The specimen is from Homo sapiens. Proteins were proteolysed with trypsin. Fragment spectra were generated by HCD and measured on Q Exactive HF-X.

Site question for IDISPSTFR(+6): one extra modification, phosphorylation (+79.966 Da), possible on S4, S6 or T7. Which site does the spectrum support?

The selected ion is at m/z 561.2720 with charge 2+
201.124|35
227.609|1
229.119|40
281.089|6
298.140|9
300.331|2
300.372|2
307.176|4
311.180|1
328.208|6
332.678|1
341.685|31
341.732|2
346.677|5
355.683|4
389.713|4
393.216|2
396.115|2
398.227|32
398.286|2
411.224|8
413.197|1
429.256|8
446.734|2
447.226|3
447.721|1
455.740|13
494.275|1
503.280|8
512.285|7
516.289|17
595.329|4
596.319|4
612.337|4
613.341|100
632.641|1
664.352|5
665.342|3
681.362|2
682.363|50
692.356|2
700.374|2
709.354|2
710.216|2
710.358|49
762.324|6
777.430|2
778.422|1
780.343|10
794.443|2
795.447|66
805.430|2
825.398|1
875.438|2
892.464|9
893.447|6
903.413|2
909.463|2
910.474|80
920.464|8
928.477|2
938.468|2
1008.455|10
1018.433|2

There is a fit between y5++ at 307.176, y4 at 516.289 and y5 at 613.341 and S4, and none between y5++ at 307.176, y4 at 516.289 and y5 at 613.341 and S6. y3 at 429.256, y4 at 516.289 and y5 at 613.341 will fit S4 but will not fit T7. The modification is assigned to S4: IDIS(ph)PSTFR(+6).

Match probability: 0.99
Assignments: a2 at 201.124 | b2 at 229.119 | int(IS(ph)) at 281.089 | y5++ at 307.176 | y2-NH3 at 311.180 | y2 at 328.208 | y6-H3PO4++ at 341.685 | int(DIS(ph)) at 396.115 | y7-H3PO4++ at 398.227 | b4-H3PO4 at 411.224 | y3 at 429.256 | y8-H3PO4++ at 455.740 | p-H3PO4++ at 512.285 | y4 at 516.289 | y5-H2O at 595.329 | y5-NH3 at 596.319 | y5 at 613.341 | y6-H3PO4 at 682.363 | y6-H2O at 762.324 | y6 at 780.343 | y7-H3PO4 at 795.447 | y8-H3PO4 at 910.474 | y8 at 1008.455